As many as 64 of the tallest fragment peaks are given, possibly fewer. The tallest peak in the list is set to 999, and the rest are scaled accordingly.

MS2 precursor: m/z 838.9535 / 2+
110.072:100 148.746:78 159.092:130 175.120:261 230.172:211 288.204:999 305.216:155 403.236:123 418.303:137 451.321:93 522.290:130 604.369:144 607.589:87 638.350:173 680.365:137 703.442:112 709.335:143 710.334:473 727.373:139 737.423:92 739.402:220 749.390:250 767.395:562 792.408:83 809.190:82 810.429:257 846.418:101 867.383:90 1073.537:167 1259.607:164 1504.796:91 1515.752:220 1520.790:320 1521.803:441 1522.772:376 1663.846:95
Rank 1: (tmtpro)-LGEVQAGWEDLR
Reliability: 99%
Also possible: nothing close
Chemical formula: C68[13C]7H118N18[15N]2O23; Backbone bonds with an ion: 7 of 11; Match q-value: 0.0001; Protein: Spectrin beta chain (Sptbn2, Q68FG2); Location: 1040-1051
What each peak is: 159.092 Imm-W; 175.120 y1; 288.204 y2; 305.216 cleaved tag; 403.236 y3; 418.303 b1; 604.369 b3; 703.442 b4; 846.418 y7; 1073.537 y9; 1259.607 y11

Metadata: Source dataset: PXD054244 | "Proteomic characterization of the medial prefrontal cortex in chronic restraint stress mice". Sample source (organism): Mus musculus. Experimental condition: material: medial prefrontal cortex. Digestion of the proteins employed trypsin. Recorded on Orbitrap Fusion Lumos.